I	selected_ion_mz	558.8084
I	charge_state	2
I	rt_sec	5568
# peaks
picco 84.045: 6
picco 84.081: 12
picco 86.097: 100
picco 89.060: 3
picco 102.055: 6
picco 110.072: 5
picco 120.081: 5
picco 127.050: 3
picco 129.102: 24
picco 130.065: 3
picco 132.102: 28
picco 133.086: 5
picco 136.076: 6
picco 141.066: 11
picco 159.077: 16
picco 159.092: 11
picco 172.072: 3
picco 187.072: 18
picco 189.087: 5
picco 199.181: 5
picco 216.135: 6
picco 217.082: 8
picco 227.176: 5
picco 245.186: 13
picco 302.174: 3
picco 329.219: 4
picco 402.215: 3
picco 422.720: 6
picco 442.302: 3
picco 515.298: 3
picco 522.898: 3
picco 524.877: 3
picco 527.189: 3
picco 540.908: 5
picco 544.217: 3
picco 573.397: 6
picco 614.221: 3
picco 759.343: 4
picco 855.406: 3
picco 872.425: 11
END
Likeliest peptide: GEGNWSKILL (99%)
Formula: C51H81N13O15 | Explained intensity: 72% | Bond coverage: 5 of 9 | From protein: Telomeric repeat-binding factor 1 (TERF1, P54274) | Position in protein: 399-408 | Taxon: Homo sapiens | Stretches of unproven order: G1-E2, G3-W5, S6-K7
Annotation:
132.10,y1
245.19,y2
573.40,y5
187.07,b2
544.22,b5
759.34,b7
872.43,b8
227.18,y2-H2O
527.19,b5-NH3
614.22,b6-NH3
855.41,b8-NH3
159.08,a2
172.07,GN internal
216.14,SK internal
329.22,SKI internal
402.22,WSK internal
442.30,SKIL internal
515.30,WSKI internal
84.05,E-H2O immonium
84.08,K-NH3 immonium
86.10,L/I immonium
102.06,E immonium
159.09,W immonium

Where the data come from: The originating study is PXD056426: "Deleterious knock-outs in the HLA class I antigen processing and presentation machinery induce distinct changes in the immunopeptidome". The sample originates from Homo sapiens. Sample details: strain: HAP1; material: cultured cells; extract: HLA class I immunopeptides (W6/32 immunoprecipitation). Prep note: protease digestion skipped. Measured on Q Exactive HF (HCD).